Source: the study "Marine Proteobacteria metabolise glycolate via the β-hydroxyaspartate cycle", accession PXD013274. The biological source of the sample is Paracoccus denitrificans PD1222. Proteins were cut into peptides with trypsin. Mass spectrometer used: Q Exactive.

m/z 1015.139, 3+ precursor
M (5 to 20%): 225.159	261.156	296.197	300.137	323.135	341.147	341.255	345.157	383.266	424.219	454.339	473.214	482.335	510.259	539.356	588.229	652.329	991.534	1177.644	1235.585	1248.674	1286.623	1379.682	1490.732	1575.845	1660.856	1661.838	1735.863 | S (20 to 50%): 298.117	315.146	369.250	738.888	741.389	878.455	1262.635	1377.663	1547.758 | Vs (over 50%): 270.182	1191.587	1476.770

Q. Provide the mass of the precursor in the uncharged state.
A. M = (m/z − 1.00728) × 3 = 3042.395 Da.

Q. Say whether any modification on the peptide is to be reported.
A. Yes, record carbamidomethylation on C13.

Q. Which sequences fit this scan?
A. {"SAWQTDDGAQTFC(cam)VPMASVIHGFIYNK": "99%"}

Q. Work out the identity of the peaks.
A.
y2	261.156
y3	424.219
y6	741.389
y7	878.455
y8	991.534
y10	1177.644
y11	1248.674
y13	1476.770
y13++	738.888
y14	1575.845
y15	1735.863
y22++	1235.585
b3	345.157
b4	473.214
PMA internal	300.137

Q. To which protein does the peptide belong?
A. Probable sugar-binding periplasmic protein (Pden_2472, A1B4W5), residues 118 to 144.

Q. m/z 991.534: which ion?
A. m/z 991.534 is identified as y8, representing the last 8 residues (IHGFIYNK), charge 1+.

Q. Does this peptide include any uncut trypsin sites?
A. Count: 0.